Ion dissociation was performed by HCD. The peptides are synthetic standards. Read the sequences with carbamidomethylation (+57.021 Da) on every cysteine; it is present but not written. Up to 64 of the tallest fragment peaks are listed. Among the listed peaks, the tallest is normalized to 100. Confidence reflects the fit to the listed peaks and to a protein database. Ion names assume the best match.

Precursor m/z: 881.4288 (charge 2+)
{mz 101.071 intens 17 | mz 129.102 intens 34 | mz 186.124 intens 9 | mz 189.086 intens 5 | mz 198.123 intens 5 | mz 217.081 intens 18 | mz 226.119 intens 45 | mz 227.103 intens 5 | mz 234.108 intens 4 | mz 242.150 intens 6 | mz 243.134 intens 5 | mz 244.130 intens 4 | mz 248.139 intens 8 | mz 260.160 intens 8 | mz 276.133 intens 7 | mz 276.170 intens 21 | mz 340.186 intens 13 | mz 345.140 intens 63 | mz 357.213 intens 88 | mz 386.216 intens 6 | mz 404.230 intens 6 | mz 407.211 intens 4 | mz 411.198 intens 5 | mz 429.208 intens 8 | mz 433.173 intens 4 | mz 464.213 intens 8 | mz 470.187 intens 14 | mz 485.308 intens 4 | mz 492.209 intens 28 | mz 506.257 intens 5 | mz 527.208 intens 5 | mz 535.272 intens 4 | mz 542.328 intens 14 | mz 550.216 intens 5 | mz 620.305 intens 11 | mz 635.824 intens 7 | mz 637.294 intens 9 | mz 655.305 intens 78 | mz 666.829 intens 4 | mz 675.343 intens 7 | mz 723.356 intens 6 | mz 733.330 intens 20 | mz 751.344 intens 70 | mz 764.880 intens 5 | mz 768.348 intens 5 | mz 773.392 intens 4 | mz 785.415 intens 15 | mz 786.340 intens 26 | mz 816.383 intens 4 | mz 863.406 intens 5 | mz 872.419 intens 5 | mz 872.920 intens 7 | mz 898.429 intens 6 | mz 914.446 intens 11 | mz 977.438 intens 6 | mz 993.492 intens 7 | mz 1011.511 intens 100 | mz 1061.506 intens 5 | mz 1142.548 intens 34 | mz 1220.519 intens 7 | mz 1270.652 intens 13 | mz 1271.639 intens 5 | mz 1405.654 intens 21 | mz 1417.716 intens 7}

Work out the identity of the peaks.
260.160  y2 +QL
357.213  y3 +P
485.308  y4 +K
542.328  y5 +G
785.415  y8 +GGE
1011.511  y10 +PE
506.257  y10^2+
1142.548  y11 +M
1270.652  y12 +K
635.824  y12^2+
1417.716  y13 +F
773.392  y14^2+ +Q
217.081  b2 +SE
345.140  b3 +Q
492.209  b4 +F
620.305  b5 +K
751.344  b6 +M
977.438  b8 +PE
1220.519  b11 +GGE
1405.654  b13 +GK
242.150  y2-H2O
243.134  y2-NH3
340.186  y3-NH3
993.492  y10-H2O
764.880  y14-NH3^2+
733.330  b6-H2O
189.086  a2
464.213  a4
872.419  prec-H2O^2+
872.920  prec-NH3^2+
186.124  internal-GK
198.123  internal-PQ-CO
226.119  internal-PQ
227.103  internal-PE
248.139  internal-QF-CO
276.133  internal-QF
276.170  internal-FK
404.230  internal-QFK
407.211  internal-FKM
470.187  internal-PEGGE
527.208  internal-PEGGEG
535.272  internal-QFKM
101.071  imm Q

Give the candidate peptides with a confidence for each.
{"SEQFKMPEGGEGKPQL": "99%"}